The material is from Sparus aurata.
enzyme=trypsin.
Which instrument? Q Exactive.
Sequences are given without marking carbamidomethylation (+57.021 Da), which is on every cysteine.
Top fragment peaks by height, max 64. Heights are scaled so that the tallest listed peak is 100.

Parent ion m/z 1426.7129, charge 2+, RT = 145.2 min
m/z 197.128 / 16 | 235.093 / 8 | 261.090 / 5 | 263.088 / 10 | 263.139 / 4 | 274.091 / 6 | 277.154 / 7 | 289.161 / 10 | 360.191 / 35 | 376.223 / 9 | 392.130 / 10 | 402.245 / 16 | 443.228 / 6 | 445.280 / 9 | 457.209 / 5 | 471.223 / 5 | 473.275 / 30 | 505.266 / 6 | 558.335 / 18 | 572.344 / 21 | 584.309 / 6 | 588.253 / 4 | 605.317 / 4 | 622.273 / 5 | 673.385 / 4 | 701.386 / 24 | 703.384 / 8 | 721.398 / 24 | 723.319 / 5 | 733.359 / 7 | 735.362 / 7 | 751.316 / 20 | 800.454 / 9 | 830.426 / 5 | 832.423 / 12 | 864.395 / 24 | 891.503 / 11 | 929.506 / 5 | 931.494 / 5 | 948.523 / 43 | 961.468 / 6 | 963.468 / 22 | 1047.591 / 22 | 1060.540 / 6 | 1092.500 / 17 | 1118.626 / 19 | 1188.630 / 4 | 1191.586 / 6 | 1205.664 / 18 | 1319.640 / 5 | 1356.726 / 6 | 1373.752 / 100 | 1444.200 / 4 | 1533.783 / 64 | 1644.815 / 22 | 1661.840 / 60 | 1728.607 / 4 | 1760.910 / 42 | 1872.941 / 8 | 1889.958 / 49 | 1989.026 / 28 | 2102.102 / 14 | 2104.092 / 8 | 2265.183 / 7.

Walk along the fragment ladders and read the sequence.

Neutral precursor mass: 2851.411 Da, from m/z 1426.7129 at charge 2+.

y series (read from the C-terminus; start 19.018, water plus a proton):
y2 289.161: +270.143 = a gap that may be N + R (this step gives no order)
y3 402.245: +113.084 = L/I
y(n) 558.335: +156.090 = a gap that may be R, or G + V (this step gives no order)
y(n) 721.398: +163.063 = Y
y(n) 891.503: +170.105 = a gap that may be A + V, or G + L/I (this step gives no order)
y(n) 948.523: +57.020 = G
y(n) 1047.591: +99.068 = V
y(n) 1118.626: +71.035 = A
y(n) 1205.664: +87.038 = S
y(n) 1373.752: +168.088 = a gap that may be A + P (this step gives no order)
y(n) 1533.783: +160.031 = C(+57.02)
y(n) 1661.840: +128.057 = Q
y(n) 1760.910: +99.070 = V
y(n) 1889.958: +129.048 = E
y(n) 1989.026: +99.068 = V
y(n) 2102.102: +113.076 = L/I
y(n) 2265.183: +163.081 = Y
Spacing between the final y ion and MH+: 587.24 = unidentified residues

Reading from the N-terminal end, the b series starts at a proton (1.007):
b2 263.088: +262.081 = a gap that may be D + F, or D + M(+15.99), or M + M (this step gives no order)
b3 392.130: +129.042 = E
b5 588.253: +196.123 = a gap that may be P + V (this step gives no order)
b6 751.316: +163.063 = Y
b7 864.395: +113.079 = L/I
b8 963.468: +99.073 = V
b9 1092.500: +129.032 = E
b10 1191.586: +99.086 = V
b11 1319.640: +128.054 = Q

From these steps alone: {262.081}E{196.123}YLVEVQC{168.088}SAVG{170.105}Y{156.090}L{270.143}. Read L as L or I.

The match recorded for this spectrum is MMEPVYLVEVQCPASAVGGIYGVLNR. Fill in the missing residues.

The gap of 262.081 is MM, calculated 262.081.
The gap of 196.123 is PV, calculated 196.121.
The gap of 168.088 is PA, calculated 168.090.
The gap of 170.105 is GI, calculated 170.106.
The gap of 156.090 is GV, calculated 156.090.
The gap of 270.143 is NR, calculated 270.144.
Its calculated mass is 2851.407 Da, and the precursor gives 2851.411.

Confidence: 99%
Matched peaks: 289.161 y2 | 402.245 y3 | 558.335 y5 | 721.398 y6 | 891.503 y8 | 948.523 y9 | 1047.591 y10 | 1118.626 y11 | 1205.664 y12 | 1373.752 y14 | 1533.783 y15 | 1661.840 y16 | 1760.910 y17 | 1889.958 y18 | 1989.026 y19 | 2102.102 y20 | 2265.183 y21 | 263.088 b2 | 392.130 b3 | 588.253 b5 | 751.316 b6 | 864.395 b7 | 963.468 b8 | 1092.500 b9 | 1191.586 b10 | 1319.640 b11 | 931.494 y9-17 | 1188.630 y12-17 | 1356.726 y14-17 | 1644.815 y16-17 | 1872.941 y18-17 | 235.093 a2 | 723.319 a6 | 197.128 internal PV | 261.090 internal ME | 263.139 internal VY | 277.154 internal YL | 360.191 internal PVY | 376.223 internal VYL | 457.209 internal MEPV | 473.275 internal PVYL | 505.266 internal YLVE | 572.344 internal PVYLV | 701.386 internal PVYLVE